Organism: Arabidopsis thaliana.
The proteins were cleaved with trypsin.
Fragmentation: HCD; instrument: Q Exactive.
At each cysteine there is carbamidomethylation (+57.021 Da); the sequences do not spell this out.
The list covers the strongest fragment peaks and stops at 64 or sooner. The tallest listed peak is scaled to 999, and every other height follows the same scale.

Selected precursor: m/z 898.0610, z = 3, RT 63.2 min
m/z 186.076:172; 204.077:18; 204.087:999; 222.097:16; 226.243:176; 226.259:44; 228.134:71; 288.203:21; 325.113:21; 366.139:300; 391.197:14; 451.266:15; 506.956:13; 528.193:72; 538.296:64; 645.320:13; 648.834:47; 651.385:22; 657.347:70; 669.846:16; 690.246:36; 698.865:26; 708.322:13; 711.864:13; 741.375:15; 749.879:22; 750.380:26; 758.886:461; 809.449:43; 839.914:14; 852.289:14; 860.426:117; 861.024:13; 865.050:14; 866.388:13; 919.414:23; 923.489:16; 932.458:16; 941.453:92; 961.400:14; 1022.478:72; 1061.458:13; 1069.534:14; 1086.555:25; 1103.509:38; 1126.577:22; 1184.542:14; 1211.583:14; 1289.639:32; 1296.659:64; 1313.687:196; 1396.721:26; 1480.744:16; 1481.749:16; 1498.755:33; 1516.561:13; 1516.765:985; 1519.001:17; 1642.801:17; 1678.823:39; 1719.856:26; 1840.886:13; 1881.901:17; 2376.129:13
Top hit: INYN[Glycan:HexNAc2Hex6]GTISYLR [0.90]
Modified residues: an N-glycan of composition HexNAc2Hex6 on N4 | Elemental formula: C111H178N18O58 | Theoretical neutral mass: 2691.1532 Da | Share of listed intensity explained: 80% | Measured neutral mass: 2691.161 Da | Order not shown by the fragments: I1-N2, G5-T6, L10-R11
Annotation: {"ox HexNAc-H2O": 186.076, "ox HexNAc": 204.087, "b2+": 228.134, "y2+": 288.203, "ox HexHexNAc": 366.139, "b3+": 391.197, "y3+": 451.266, "ox Hex2HexNAc": 528.193, "y4+": 538.296, "y5+": 651.385, "Y0++": 657.347, "Y1++": 758.886, "y7+": 809.449, "Y2++": 860.426, "y8+": 923.489, "Y3++": 941.453, "Y4++": 1022.478, "y9-NH3+": 1069.534, "y9+": 1086.555, "Y5++": 1103.509, "Y0+": 1313.687, "Y1+": 1516.765, "Y2+": 1719.856, "Y3+": 1881.901}